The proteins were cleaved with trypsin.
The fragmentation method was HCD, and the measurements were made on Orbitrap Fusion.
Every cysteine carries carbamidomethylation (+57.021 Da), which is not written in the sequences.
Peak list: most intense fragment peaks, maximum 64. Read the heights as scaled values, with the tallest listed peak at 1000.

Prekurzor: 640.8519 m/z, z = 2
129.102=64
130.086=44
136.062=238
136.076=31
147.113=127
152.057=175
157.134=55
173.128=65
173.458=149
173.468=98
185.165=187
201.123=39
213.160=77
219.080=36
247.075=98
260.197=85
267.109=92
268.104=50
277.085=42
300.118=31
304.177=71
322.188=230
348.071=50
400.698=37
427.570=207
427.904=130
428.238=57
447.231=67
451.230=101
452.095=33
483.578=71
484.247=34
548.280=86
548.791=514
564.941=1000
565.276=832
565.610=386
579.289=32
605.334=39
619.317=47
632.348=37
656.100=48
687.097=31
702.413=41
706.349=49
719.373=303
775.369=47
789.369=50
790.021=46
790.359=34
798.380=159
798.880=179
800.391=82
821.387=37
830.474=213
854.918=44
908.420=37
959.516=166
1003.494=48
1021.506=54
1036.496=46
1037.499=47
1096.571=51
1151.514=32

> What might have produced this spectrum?
  AIHEGAGNASLIK	99%

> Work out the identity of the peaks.
y1 at 147.113, y2 at 260.197, y7 at 702.413, y9 at 830.474, y10 at 959.516, y11 at 1096.571, y11^2+ at 548.791, y12^2+ at 605.334, b3 at 322.188, b4 at 451.230, b6 at 579.289, b9 at 821.387, b10 at 908.420, b11 at 1021.506, y1-H2O at 129.102, y1-NH3 at 130.086, b3-H2O at 304.177, b11-H2O at 1003.494, a2 at 157.134

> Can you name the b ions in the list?
b3, b4, b6, b9, b10 and b11.

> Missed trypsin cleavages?
None were missed.